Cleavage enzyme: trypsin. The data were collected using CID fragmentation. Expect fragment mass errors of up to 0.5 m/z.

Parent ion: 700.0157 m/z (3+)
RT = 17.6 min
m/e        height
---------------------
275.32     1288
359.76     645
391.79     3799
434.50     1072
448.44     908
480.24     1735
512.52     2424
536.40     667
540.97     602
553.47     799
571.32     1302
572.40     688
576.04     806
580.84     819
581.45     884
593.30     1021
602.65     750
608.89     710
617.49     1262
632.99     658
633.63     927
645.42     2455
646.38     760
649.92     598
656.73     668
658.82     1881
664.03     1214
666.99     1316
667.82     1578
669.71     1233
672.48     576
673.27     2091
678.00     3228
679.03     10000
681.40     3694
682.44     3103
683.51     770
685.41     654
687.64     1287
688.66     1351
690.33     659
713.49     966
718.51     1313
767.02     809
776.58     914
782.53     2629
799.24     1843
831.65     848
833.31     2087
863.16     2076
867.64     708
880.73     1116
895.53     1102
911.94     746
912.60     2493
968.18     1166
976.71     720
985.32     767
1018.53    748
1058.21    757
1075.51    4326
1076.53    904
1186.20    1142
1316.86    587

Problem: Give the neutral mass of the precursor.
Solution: That works out to 2097.025 Da: (m/z − 1.00728) × 3.

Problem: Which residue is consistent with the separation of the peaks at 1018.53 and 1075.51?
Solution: The gap comes to 56.98. The residue that fits is glycine (G), residue mass 57.02.

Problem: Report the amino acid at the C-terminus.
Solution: Lysine, K.

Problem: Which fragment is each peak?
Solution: 1075.51 -> y11; 391.79 -> b6^2; 782.53 -> b6; 912.60 -> b16^2; 645.42 -> b5; 512.52 -> b8^2; 673.27 -> y7; 833.31 -> y8; 863.16 -> b15^2; 658.82 -> y13^2; 799.24 -> b14^2; 275.32 -> y3; 895.53 -> b7; 713.49 -> b12^2; 633.63 -> b11^2; 448.44 -> b7^2; 1076.53 -> y11 M+1; 576.04 -> b15^3; 646.38 -> b5 M+1; 1018.53 -> y10; 608.89 -> b16^3; 540.97 -> b9^2; 649.92 -> y13-H2O^2; 1316.86 -> y13

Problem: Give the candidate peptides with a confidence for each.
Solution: M(ox)REIVHIQGGQC(cam)GNQVGAK (firm, 99%)

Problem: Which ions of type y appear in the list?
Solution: y3, y7, y8, y10, y11 and y13.

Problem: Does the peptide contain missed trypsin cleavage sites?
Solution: Yes; the enzyme missed 1, after R2.